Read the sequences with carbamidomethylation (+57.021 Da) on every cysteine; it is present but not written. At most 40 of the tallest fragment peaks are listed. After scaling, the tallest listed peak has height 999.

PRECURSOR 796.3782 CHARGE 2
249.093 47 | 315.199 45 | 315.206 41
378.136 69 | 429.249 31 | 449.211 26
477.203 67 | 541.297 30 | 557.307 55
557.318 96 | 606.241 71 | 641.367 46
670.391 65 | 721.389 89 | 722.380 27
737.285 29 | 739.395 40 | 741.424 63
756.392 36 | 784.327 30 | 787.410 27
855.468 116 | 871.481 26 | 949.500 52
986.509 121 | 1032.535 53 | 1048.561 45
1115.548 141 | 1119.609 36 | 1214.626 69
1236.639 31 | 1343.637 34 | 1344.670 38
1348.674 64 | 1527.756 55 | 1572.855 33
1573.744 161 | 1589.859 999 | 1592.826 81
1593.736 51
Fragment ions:
315.206,y3
429.249,y4
557.307,y5
670.391,y6
741.424,y7
855.468,y8
986.509,y9
1115.548,y10
1214.626,y11
1343.637,y12
249.093,b2
378.136,b3
477.203,b4
606.241,b5
737.285,b6
449.211,a4
Putative peptide: M[+15.9949]TEVEMNAIQNPAK [0.99]
PTMs: oxidation on M1
Intensity explained: 32%
Taxon: Chryseobacterium nematophagum
Measured neutral mass: 1590.742 Da

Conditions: Sample source (organism): Chryseobacterium nematophagum. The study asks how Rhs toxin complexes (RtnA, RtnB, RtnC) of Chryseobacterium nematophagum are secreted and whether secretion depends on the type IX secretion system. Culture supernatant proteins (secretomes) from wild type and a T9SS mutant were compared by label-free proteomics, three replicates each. Sample details: material: culture supernatant (secreted proteins); genotype: wild type; time: overnight culture; extract: TCA precipitation. The digestion used trypsin. Instrument | timsTOF HT.